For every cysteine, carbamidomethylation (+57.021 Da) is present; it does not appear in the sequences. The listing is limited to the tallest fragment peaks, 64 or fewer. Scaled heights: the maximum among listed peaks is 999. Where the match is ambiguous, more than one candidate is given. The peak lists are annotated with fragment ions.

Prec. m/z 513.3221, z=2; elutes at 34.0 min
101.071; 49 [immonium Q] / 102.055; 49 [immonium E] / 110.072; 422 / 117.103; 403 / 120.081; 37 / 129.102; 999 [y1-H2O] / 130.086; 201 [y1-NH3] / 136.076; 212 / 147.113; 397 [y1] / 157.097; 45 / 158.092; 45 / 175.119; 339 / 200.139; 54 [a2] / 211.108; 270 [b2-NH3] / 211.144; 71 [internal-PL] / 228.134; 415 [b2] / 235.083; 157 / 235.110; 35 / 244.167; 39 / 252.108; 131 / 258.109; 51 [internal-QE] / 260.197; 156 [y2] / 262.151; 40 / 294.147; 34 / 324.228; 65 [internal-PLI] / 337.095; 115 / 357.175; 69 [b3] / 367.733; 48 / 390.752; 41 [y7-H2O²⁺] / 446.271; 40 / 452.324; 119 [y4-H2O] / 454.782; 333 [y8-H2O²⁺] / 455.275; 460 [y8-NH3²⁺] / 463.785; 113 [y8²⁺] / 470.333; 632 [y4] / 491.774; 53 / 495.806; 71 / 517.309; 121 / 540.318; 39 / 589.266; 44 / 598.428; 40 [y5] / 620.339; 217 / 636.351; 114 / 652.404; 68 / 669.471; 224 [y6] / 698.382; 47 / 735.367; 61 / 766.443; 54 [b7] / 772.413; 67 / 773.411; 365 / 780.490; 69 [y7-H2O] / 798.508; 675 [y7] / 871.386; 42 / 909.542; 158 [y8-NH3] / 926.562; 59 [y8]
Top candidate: VQEAKPLIK - very high, 99%
Formula: C47H84N12O13; Calculated monoisotopic mass: 1024.6281 Da; Precursor mass error: +1.5 ppm; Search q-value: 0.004

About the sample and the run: Cleavage enzyme: trypsin. Measurements were performed with Q Exactive as the instrument.